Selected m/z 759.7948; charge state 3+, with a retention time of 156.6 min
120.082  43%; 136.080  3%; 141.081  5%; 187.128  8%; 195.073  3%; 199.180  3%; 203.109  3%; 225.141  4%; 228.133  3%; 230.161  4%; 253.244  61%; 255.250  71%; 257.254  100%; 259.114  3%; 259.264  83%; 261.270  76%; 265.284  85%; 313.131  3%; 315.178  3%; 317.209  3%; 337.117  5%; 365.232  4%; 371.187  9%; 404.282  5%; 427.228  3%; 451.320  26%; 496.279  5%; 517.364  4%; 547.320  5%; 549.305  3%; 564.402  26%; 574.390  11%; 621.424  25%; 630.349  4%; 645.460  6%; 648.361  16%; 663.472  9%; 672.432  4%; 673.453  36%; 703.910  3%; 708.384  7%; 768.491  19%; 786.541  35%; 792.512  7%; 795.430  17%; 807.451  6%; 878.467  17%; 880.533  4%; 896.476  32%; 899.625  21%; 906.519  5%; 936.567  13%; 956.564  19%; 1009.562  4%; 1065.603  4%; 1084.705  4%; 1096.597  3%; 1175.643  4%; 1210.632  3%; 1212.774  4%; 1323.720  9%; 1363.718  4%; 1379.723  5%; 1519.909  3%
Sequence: (+304.21)-VLGVLLGQQEGSEVLK(+304.21) (very high)
PTMs: a TMTpro tag on the N-terminus and a TMTpro tag on K16 | Elemental formula: C90[13C]14H179N21[15N]4O30 | Intensity explained: 21% | Bond coverage: 13 of 15 | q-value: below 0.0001
Ions assigned: y1 451.320; y2 564.402; y3 663.472; y4 792.512; y6 936.567; y7 1065.603; b1 404.282; b2 517.364; b3 574.390; b4 673.453; b5 786.541; b6 899.625; b8 1084.705; b9 1212.774; y3-18 645.460; y8-18 1175.643; internal LGQQ 427.228

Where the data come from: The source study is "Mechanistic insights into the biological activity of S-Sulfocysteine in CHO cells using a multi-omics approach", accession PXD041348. Origin (species): Cricetulus griseus. Experimental condition: run type: fraction series; strain: CHO-K1 GS; material: cells; extract: tryptic peptides, high pH reversed-phase fraction; fraction: fraction 4. The protease here was trypsin. The peptides were measured on timsTOF Pro.